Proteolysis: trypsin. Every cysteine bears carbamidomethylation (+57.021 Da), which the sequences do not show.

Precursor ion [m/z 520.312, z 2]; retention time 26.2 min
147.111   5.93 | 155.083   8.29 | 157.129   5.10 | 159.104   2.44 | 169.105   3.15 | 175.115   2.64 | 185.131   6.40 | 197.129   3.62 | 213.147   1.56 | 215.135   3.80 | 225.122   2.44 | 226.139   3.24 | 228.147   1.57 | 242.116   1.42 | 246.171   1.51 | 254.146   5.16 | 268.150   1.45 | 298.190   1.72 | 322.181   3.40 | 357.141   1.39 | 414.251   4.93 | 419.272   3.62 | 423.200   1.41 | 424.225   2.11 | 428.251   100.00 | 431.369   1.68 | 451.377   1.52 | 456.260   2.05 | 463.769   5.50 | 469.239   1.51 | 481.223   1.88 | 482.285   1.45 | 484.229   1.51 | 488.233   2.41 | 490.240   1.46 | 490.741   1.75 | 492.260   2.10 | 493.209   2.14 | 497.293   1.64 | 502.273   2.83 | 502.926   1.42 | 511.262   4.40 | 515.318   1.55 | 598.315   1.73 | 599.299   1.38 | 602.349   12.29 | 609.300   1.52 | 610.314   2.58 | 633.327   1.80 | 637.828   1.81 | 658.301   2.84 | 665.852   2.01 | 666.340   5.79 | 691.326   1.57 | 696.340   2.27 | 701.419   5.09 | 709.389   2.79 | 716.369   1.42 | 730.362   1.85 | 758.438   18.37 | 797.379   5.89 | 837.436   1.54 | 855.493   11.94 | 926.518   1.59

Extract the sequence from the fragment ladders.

The precursor m/z of 520.312 at charge 2+ translates to a neutral mass of 1038.609 Da.

In the y series, reading runs from the C-terminus and begins at water plus a proton (19.018):
y1 147.111: +128.093 = K
y? 515.318: +368.207 = a gap of unknown composition
y? 602.349: +87.031 = S
y? 701.419: +99.070 = V
y? 758.438: +57.019 = G
y? 855.493: +97.055 = P
y? 926.518: +71.025 = A
What remains between the final y ion and the whole peptide (MH+)? 113.10 = L/I

Putting the steps together: LAPGVS(368.207 Da)K. This is not a full sequence. Mass does not tell L from I, so L stands for either.

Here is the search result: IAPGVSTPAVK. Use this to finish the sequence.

TPAV accounts for the 368.207 gap (calc. 368.206).
The peptide's calculated mass is 1038.607 Da.

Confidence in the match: confident, 99%
Fragment matches: y1 = 147.111 | y5 = 515.318 | y6 = 602.349 | y7 = 701.419 | y8 = 758.438 | y9 = 855.493 | y9(2+) = 428.251 | y10 = 926.518 | y10(2+) = 463.769 | b2 = 185.131 | PG internal = 155.083